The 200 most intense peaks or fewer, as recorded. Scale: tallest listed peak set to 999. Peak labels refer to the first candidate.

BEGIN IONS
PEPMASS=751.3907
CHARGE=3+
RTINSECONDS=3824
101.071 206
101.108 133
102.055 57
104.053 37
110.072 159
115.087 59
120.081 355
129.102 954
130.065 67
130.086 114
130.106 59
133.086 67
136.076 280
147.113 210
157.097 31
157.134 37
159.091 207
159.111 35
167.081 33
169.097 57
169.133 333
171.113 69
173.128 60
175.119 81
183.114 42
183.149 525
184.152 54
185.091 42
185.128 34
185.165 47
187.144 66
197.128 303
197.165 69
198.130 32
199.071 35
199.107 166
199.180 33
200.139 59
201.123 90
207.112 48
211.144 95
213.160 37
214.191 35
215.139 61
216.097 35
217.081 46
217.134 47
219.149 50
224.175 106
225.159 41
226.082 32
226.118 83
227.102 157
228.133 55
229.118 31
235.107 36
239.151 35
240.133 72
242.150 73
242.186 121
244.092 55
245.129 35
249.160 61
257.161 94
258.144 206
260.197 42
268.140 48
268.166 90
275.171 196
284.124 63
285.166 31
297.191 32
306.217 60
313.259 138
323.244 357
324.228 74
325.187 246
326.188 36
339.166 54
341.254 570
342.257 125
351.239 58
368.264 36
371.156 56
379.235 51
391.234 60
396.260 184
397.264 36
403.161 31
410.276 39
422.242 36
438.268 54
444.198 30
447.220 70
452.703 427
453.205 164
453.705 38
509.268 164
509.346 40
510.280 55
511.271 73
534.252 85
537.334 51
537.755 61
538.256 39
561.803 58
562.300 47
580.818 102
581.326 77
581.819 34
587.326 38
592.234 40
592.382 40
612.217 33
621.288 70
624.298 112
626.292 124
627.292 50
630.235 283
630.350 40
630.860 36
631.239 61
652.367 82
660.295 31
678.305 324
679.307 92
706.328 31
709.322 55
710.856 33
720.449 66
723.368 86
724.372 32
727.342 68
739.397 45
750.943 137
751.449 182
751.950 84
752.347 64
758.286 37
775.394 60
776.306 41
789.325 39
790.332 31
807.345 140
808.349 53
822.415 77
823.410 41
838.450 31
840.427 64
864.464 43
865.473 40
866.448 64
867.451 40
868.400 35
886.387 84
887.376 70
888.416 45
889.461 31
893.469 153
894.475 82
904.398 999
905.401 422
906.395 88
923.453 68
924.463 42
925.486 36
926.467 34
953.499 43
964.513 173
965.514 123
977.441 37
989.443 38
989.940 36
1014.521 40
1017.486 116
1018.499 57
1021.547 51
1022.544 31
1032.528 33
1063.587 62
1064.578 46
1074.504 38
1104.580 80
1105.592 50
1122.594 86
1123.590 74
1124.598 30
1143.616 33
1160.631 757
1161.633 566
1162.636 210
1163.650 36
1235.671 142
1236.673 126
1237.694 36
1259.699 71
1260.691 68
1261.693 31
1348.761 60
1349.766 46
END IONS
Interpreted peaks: y1 +K = 147.113 | y2 +Q = 275.171 | y4 +GD = 447.220 | y5 +S = 534.252 | y6 +S = 621.288 | y7 +G = 678.305 | y8 +E = 807.345 | y9 +P = 904.398 | y9++ = 452.703 | y10 +L = 1017.486 | b2 +KA = 200.139 | b3 +P = 297.191 | b4 +V = 396.260 | b6 +PV = 592.382 | b9 +QWD = 1021.547 | b9++ = 511.271 | b10 +T = 1122.594 | b10++ = 561.803 | b11 +L = 1235.671 | b12 +L = 1348.761 | y1-H2O = 129.102 | y1-NH3 = 130.086 | y2-H2O = 257.161 | y2-NH3 = 258.144 | y7-H2O = 660.295 | y9-H2O = 886.387 | y9-NH3 = 887.376 | b2-NH3 = 183.114 | b4-NH3 = 379.235 | b10-H2O = 1104.580 | a1 = 101.108 | a4 = 368.264 | int. APV = 268.166 | int. PEG = 284.124 | int. LLP = 324.228 | int. PVQ = 325.187 | int. PEGS = 371.156 | int. WDT = 403.161 | int. PVQWD = 626.292 | int. PVQWDT = 727.342 | Imm-Q = 101.071 | Imm-E = 102.055 | Imm-W = 159.091 | y1-H2O isotope = 130.106 | int. PVQ isotope = 326.188 | b4 isotope = 397.264 | y9++ isotope = 453.205 | y9++ 2nd isotope = 453.705 | b10++ isotope = 562.300 | int. PVQWD isotope = 627.292 | y7 isotope = 679.307 | y8 isotope = 808.349 | y9 isotope = 905.401 | b9 isotope = 1022.544 | b10-H2O isotope = 1105.592 | b10 isotope = 1123.590 | b10 2nd isotope = 1124.598 | b11 isotope = 1236.673 | b12 isotope = 1349.766
Putative peptide: KAPVPVQWDTLLPEGSSGDQK
How sure: secure
Mods: none; Molecular formula: C100H158N26O33; Matched intensity: 39%; Backbone bonds with an ion: 15 of 20; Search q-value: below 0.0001; Protein match: SUMO-activating enzyme subunit (Uba2, Q7KJV6); Residues: 297-317

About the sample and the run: Species: Drosophila melanogaster. enzyme=trypsin. The mass spectrometer used was Q Exactive, with HCD as the fragmentation method.